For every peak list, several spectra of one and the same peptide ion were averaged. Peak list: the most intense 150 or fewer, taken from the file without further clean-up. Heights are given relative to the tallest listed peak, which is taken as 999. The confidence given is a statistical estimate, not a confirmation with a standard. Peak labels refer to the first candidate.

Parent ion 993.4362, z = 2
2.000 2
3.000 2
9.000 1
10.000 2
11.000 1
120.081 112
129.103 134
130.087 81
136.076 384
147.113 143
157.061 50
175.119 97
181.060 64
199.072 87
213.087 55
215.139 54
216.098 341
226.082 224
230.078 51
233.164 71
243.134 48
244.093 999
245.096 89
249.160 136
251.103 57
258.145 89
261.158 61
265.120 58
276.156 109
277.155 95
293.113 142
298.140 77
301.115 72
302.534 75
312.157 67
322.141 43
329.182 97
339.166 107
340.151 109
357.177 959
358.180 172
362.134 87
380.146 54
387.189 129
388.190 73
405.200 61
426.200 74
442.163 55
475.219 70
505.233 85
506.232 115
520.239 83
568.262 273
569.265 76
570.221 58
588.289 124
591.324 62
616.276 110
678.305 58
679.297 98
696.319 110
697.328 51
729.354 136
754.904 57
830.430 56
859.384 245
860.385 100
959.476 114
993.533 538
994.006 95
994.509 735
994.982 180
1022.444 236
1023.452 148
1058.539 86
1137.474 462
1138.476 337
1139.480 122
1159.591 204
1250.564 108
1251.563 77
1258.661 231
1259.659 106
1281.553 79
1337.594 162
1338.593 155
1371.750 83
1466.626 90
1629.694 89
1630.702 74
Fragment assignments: 129.103 y1-H2O, 130.087 y1-NH3, 136.076 immonium Y, 147.113 y1, 215.139 int(EL-CO), 216.098 a2, 226.082 b2-H2O, 243.134 int(EL), 244.093 b2, 245.096 b2 iso1, 249.160 int(LY-CO), 258.145 y2-H2O, 265.120 int(YE-CO), 276.156 y2, 277.155 int(LY), 293.113 int(YE), 329.182 a3, 339.166 b3-H2O, 340.151 b3-NH3, 357.177 b3, 358.180 b3 iso1, 362.134 int(YES-H2O), 380.146 int(YES), 387.189 y3-H2O, 388.190 y3-H2O iso1, 405.200 y3, 442.163 int(N(+0.98)YY), 520.239 b4, 568.262 y4, 569.265 y4 iso1, 570.221 int(N(+0.98)YYQ), 678.305 y5-H2O, 679.297 y5-NH3, 696.319 y5, 697.328 y5 iso1, 859.384 y6, 860.385 y6 iso1, 1022.444 y7, 1023.452 y7 iso1, 1137.474 y8, 1138.476 y8 iso1, 1139.480 y8 iso2, 1250.564 y9, 1251.563 y9 iso1, 1337.594 y10, 1338.593 y10 iso1, 1466.626 y11, 1629.694 y12, 1630.702 y12 iso1
Top candidate: NELYESIN(+0.98)YYQYEEK
Posterior probability: 0.99
PTMs: deamidation on N8; Intensity explained: 65%; Backbone bonds with an ion: 13 of 14; Stretches of unproven order: N1-E2

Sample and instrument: Organism: Escherichia coli. MS/MS fragmentation: HCD.